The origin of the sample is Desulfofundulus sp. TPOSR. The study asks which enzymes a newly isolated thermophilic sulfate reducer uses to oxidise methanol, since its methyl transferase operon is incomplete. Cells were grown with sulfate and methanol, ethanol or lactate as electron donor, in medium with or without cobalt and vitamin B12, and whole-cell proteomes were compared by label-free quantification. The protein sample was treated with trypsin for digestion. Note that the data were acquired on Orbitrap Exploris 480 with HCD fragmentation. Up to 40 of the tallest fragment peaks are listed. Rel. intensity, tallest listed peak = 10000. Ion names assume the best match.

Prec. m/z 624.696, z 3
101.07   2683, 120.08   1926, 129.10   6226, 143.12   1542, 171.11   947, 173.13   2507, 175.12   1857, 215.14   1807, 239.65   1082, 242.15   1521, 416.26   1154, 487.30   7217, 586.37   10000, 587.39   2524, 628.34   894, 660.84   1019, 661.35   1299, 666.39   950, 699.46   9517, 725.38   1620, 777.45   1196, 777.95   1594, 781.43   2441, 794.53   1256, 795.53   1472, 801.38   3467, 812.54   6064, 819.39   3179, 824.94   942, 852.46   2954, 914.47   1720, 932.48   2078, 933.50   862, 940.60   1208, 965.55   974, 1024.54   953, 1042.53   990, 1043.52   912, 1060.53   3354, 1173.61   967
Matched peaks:
mz,ion
175.12,y1 +R
416.26,y3 +QL
487.30,y4 +A
586.37,y5 +V
699.46,y6 +L
812.54,y7 +I
940.60,y8 +Q
819.39,b7
932.48,b8 +L
1060.53,b9 +Q
801.38,b7-18
914.47,b8-18
1042.53,b9-18
1043.52,b9-17
215.14,a2
143.12,int. VA-28
171.11,int. VA
242.15,int. LQ
101.07,immonium Q
120.08,immonium F
Putative peptide: ELDKDAFLQILVAQLR, 99%
Modified residues: none
Formula: C85H142N22O25
Monoisotopic mass: 1871.0516 Da
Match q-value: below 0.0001
Source protein: Flagellar basal-body rod modification protein FlgD (SAMN02745219_01580, A0A1M6FWW4)
Position in protein: 23-38
Measured neutral mass: 1871.066 Da